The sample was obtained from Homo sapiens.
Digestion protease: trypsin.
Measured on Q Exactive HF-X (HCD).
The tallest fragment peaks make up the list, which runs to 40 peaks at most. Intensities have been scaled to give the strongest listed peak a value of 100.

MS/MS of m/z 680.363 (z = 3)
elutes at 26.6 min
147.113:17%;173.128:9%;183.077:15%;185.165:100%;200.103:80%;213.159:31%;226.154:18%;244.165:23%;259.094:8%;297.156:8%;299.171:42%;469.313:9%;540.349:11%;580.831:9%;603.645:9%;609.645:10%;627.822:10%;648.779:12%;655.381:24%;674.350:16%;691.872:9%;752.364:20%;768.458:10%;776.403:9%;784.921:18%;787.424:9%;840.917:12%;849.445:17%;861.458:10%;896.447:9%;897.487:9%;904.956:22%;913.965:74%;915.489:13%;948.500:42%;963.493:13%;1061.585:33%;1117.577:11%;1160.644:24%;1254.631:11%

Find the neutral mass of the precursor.
2038.067 Da, where the mass equals 3 times (m/z − 1.00728).

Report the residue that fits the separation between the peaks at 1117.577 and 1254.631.
The two peaks differ by 137.054; this matches histidine (H), residue mass 137.059.

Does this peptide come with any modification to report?
No.

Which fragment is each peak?
y1 +K at 147.113, y6 at 674.350, y7 +L at 787.424, y10 +SDK at 1117.577, y11 +H at 1254.631, y11 2+ at 627.822, y12 2+ +K at 691.872, y14 2+ +SV at 784.921, y15 2+ +E at 849.445, y16 2+ +E at 913.965, y16 3+ at 609.645, y17 2+ +V at 963.493, b2 +LV at 213.159, y14-NH3 2+ at 776.403, y15-NH3 2+ at 840.917, y16-H2O 2+ at 904.956, a2 at 185.165, internal EE at 259.094

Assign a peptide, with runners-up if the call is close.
{"LVEESVKHSDKLNGNLEK": "99%"}